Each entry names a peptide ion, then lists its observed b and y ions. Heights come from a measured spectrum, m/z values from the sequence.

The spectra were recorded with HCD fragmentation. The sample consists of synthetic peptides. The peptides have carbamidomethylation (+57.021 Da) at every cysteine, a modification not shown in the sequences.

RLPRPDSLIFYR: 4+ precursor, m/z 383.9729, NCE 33
    175.119; 37 [y1]
    175.120; 37 [b4^3]
    243.129; 5 [y3^2]
    262.177; 5 [b4^2]
    270.192; 6 [b2]
    338.182; 30 [y2]
    368.217; 100 [b6^2]
    411.733; 68 [b7^2]
    468.275; 42 [b8^2]
    485.251; 73 [y3]
    524.817; 7 [b9^2]
    598.335; 11 [y4]
    935.542; 1 [b8]

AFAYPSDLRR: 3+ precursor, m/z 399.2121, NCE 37
    166.114; 1 [y2^2]
    175.119; 54 [y1]
    219.113; 32 [b2]
    222.656; 49 [y3^2]
    280.169; 4 [y4^2]
    290.150; 3 [b3]
    323.685; 7 [y5^2]
    331.220; 2 [y2]
    372.212; 100 [y6^2]
    444.304; 15 [y3]
    453.743; 19 [y7^2]
    489.262; 12 [y8^2]
    559.331; 3 [y4]
    562.796; 1 [y9^2]
    646.363; 6 [y5]
    743.416; 9 [y6]

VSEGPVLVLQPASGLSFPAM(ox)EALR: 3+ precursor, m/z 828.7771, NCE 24
    175.119; 6 [y1]
    187.108; 2 [b2]
    288.203; 2 [y2]
    316.150; 2 [b3]
    359.240; 1 [y3]
    373.172; 3 [b4]
    402.208; 43 [y7^2]
    470.225; 2 [b5]
    475.742; 16 [y8^2]
    488.283; 3 [y4]
    519.258; 4 [y9^2]
    569.293; 7 [b6]
    575.800; 2 [y10^2]
    604.311; 1 [y11^2]
    635.318; 1 [y5]
    647.827; 3 [y12^2]
    682.377; 20 [b7]
    706.355; 4 [y6]
    731.872; 48 [y14^2]
    781.445; 19 [b8]
    795.901; 7 [y15^2]
    803.408; 100 [y7]
    852.443; 3 [y16^2]
    894.529; 11 [b9]
    901.977; 4 [y17^2]
    950.476; 24 [y8]
    958.519; 2 [y18^2]
    1022.588; 32 [b10]
    1037.508; 44 [y9]
    1056.580; 3 [y20^2]
    1085.090; 1 [y21^2]
    1149.612; 1 [y22^2]
    1150.593; 5 [y10]
    1190.678; 4 [b12]
    1207.614; 8 [y11]
    1277.710; 2 [b13]
    1294.646; 11 [y12]
    1334.731; 10 [b14]
    1365.683; 1 [y13]
    1447.816; 3 [b15]
    1462.736; 7 [y14]
    1534.848; 2 [b16]
    1681.916; 2 [b17]

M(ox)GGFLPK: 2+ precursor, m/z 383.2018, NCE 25
    147.113; 14 [y1]
    205.064; 10 [b2]
    244.166; 100 [y2]
    252.663; 1 [y4^2]
    262.086; 7 [b3]
    357.250; 10 [y3]
    409.154; 13 [b4]
    504.318; 4 [y4]
    522.238; 6 [b5]
    561.340; 9 [y5]
    618.361; 20 [y6]

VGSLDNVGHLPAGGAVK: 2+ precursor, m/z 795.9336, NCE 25
    147.113; 14 [y1]
    157.097; 1 [b2]
    244.129; 5 [b3]
    246.181; 12 [y2]
    317.218; 3 [y3]
    357.213; 2 [b4]
    374.240; 5 [y4]
    431.261; 11 [y5]
    453.761; 1 [y10^2]
    472.240; 14 [b5]
    502.298; 4 [y6]
    503.296; 2 [y11^2]
    560.317; 14 [y12^2]
    586.283; 10 [b6]
    599.351; 100 [y7]
    609.317; 2 [b13^2]
    617.831; 15 [y13^2]
    637.828; 6 [b14^2]
    673.347; 22 [b15^2]
    674.373; 12 [y14^2]
    685.352; 21 [b7]
    712.435; 31 [y8]
    717.889; 21 [y15^2]
    722.881; 12 [b16^2]
    742.373; 4 [b8]
    746.399; 23 [y16^2]
    849.494; 22 [y9]
    879.432; 29 [b9]
    906.516; 87 [y10]
    992.516; 66 [b10]
    1005.584; 16 [y11]
    1089.569; 1 [b11]
    1119.627; 17 [y12]
    1160.606; 6 [b12]
    1217.627; 4 [b13]
    1234.654; 12 [y13]
    1274.649; 3 [b14]
    1345.686; 14 [b15]
    1444.754; 14 [b16]

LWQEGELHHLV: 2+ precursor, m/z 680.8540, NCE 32
    300.171; 100 [b2]
    368.229; 41 [y3]
    428.229; 22 [b3]
    505.288; 27 [y4]
    531.272; 16 [y9^2]
    557.272; 17 [b4]
    565.773; 17 [b9^2]
    618.372; 31 [y5]
    622.315; 12 [b10^2]
    624.312; 30 [y10^2]
    804.436; 60 [y7]
    933.479; 66 [y8]
    1061.537; 47 [y9]
    1130.538; 12 [b9]

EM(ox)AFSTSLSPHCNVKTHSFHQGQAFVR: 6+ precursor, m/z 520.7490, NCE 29
    175.119; 57 [y1]
    274.187; 37 [y2]
    277.085; 26 [b2]
    348.122; 23 [b3]
    403.219; 15 [y7^2]
    421.256; 35 [y3]
    438.555; 10 [y11^3]
    471.749; 32 [y8^2]
    472.237; 24 [y12^3]
    492.293; 57 [y4]
    495.191; 22 [b4]
    514.936; 56 [y13^3]
    588.799; 59 [y10^2]
    620.352; 14 [y5]
    639.316; 71 [y16^3]
    657.329; 41 [y11^2]
    677.373; 65 [y6]
    685.003; 84 [y17^3]
    707.852; 32 [y12^2]
    717.354; 100 [y18^3]
    746.364; 61 [y19^3]
    771.900; 14 [y13^2]
    805.432; 16 [y7]